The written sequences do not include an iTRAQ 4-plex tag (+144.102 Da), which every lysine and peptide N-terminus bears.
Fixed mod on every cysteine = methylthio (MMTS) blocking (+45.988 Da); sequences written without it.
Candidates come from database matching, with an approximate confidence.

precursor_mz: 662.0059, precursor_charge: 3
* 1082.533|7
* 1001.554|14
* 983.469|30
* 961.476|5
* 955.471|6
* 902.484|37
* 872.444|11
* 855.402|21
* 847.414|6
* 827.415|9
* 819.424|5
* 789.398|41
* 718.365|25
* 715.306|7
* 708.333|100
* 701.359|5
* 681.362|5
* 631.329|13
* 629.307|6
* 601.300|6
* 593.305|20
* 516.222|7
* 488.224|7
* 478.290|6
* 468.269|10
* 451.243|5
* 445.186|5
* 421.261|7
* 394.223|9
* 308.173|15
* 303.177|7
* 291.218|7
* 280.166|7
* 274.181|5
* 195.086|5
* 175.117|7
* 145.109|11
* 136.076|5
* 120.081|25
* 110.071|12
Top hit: YLGDDFQVLASYGHVR
Certainty: secure, 99%
Chemical formula: C88[13C]3H134N23[15N]O26; Mass error: -0.7 ppm; Explained intensity: 81%; Bonds covered: 12 of 15; Source protein: DNA topoisomerase 1 (topA, A0A179B7D9); Position in protein: 20-35; Order taken from the database: G3-D4, G13-V15
Identified fragments: 175.117 y1 +R, 468.269 y4 +GHV, 631.329 y5 +Y, 718.365 y6 +S, 789.398 y7 +A, 902.484 y8 +L, 1001.554 y9 +V, 308.173 b1 +Y, 421.261 b2 +L, 593.305 b4 +GD, 708.333 b5 +D, 855.402 b6 +F, 983.469 b7 +Q, 1082.533 b8 +V, 394.223 y3-NH3, 451.243 y4-NH3, 847.414 b14-NH3++, 955.471 a7, 195.086 internal GH, 445.186 internal SYGH, 110.071 immonium H, 120.081 immonium F, 136.076 immonium Y, 145.109 tag ion

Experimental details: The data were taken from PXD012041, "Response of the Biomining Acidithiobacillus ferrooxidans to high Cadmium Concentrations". Origin (species): Acidithiobacillus ferrooxidans ATCC 53993. Cells washed, sonicated; proteins precipitated, reduced (TCEP), alkylated (MMTS), trypsin-digested, iTRAQ 4-plex labelled (114 control, 115 adapted 100 mM CdSO4, 116 75 mM CdSO4 shock), pooled; nanoLC C18 250 min gradient, TripleTOF 5600 IDA. Recorded for this sample: strain: ATCC 53993; material: cells; itraq mix: control (114), adapted to 100 mM CdSO4 (115), 60 min shock in 75 mM CdSO4 (116). Digest: trypsin. The instrument in this experiment was TripleTOF 5600.